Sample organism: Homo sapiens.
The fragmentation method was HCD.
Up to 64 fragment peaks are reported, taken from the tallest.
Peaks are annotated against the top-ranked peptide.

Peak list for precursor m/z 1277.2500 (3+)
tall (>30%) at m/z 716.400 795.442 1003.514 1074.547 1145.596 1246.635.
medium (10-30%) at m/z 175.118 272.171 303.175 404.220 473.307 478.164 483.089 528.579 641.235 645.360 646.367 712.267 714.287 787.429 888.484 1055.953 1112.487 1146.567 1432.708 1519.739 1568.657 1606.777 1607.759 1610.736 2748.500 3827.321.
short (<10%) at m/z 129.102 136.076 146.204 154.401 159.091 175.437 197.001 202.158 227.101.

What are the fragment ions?
y1+ (175.118), y2+ (303.175), y3+ (404.220), y5+ (645.360), y6+ (716.400), y7+ (787.429), y8+ (888.484), y9+ (1003.514), y10+ (1074.547), y11+ (1145.596), y12+ (1246.635), y13+ (1432.708), y14+ (1519.739), y15+ (1606.777), b6+ (714.287), b13+ (1568.657), b18++ (1055.953), b19++ (1112.487), imm. Y (136.076), imm. W (159.091)

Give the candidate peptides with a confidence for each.
[+42.0106]-GYHQDAYDGKDYIALNEDLSSWTAADTAAQITQR, secure, 98%

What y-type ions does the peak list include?
y1, y2, y3, y5, y6, y7, y8, y9, y10, y11, y12, y13, y14 and y15.